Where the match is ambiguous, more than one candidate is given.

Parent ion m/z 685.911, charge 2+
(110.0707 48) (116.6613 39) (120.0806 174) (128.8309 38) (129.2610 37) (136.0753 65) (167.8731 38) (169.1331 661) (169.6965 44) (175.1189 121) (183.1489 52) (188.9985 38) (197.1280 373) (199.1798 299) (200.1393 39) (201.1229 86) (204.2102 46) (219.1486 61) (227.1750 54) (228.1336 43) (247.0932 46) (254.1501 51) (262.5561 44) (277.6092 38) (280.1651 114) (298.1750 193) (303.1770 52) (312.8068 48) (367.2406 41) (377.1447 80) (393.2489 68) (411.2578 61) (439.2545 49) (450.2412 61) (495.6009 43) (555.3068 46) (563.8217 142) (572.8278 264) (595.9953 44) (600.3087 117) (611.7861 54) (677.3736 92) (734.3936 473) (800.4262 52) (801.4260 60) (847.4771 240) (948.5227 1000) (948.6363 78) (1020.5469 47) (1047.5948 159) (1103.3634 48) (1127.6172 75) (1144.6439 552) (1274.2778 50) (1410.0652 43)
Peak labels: 175.1189 = y1 +R, 303.1770 = y2 +Q, 450.2412 = y3 +F, 677.3736 = y5 +QV, 734.3936 = y6 +G, 847.4771 = y7 +L, 948.5227 = y8 +T, 1047.5948 = y9 +V, 1144.6439 = y10 +P, 572.8278 = y10^2+, 227.1750 = b2 +LI, 1127.6172 = y10-NH3, 563.8217 = y10-H2O^2+, 199.1798 = a2, 169.1331 = internal PV-CO, 197.1280 = internal PV, 200.1393 = internal QV-CO, 201.1229 = internal VT, 228.1336 = internal QV, 280.1651 = internal PVT-H2O, 298.1750 = internal PVT, 411.2578 = internal IPVT, 120.0806 = Imm-F
Peptide candidates:
1. LIPVTLGQVFQR, fairly high, 90%
2. LLPVTLGQVFQR, very low, 10%
Mods: none
Precursor neutral mass: 1369.807 Da
Order not shown by the fragments: Q8-V9

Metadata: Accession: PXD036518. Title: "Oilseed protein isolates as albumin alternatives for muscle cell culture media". Experimental condition: organism: Brassica napus; material: rapeseed protein isolate; extract: alkaline extraction, acid precipitation, soluble at pH 7.2, ultrafiltration 3 kDa. Enzyme: trypsin. Measured on Orbitrap Exploris 480 (HCD).